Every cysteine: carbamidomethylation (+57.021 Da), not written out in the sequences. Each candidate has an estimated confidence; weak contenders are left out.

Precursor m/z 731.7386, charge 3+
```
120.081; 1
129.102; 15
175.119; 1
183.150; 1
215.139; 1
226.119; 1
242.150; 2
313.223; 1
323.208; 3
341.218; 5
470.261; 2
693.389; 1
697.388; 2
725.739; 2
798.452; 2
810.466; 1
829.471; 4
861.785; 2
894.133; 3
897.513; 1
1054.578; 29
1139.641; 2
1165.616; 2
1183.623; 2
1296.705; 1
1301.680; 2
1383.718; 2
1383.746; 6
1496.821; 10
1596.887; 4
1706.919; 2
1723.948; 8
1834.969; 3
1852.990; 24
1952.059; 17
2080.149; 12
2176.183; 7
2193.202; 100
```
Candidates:
1. [Acetyl]-AKVEQVLSLEPQHELKFR (prob. 99%)
Modifications: acetylation on the N-terminus | Error: -0.6 ppm | Bonds covered: 12 of 17 | Precursor neutral mass: 2192.194 Da | Residues the ladder does not order: P11-Q12, H13-F17
Annotated peaks: y1 175.119; y6 829.471; y8 1054.578; y9 1183.623; y10 1296.705; y11 1383.746; y12 1496.821; y13++ 798.452; y14 1723.948; y15 1852.990; y16 1952.059; y17 2080.149; b2 242.150; b3 341.218; b4 470.261; b6 697.388; b7 810.466; b10 1139.641; y9-H2O 1165.616; y14-NH3 1706.919; y15-H2O 1834.969; b3-H2O 323.208; a3 313.223; parent-H2O+++ 725.739; parent 2193.202; int. PQ 226.119; immonium F 120.081

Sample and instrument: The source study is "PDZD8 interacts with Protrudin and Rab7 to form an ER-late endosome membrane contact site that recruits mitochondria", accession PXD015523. The material is from Homo sapiens. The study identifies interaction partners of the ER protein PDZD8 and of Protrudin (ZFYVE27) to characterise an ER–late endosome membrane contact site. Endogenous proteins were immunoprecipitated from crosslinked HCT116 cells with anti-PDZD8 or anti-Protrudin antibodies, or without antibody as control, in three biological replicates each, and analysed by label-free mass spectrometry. Conditions of this sample: strain: HCT116; material: cells; treatment: DSP crosslinking; extract: immunoprecipitation, on-bead tryptic digest. Proteolytic enzyme: trypsin. Instrument = Q Exactive Plus. Charge deconvolution was applied to those fragments whose charge was readable.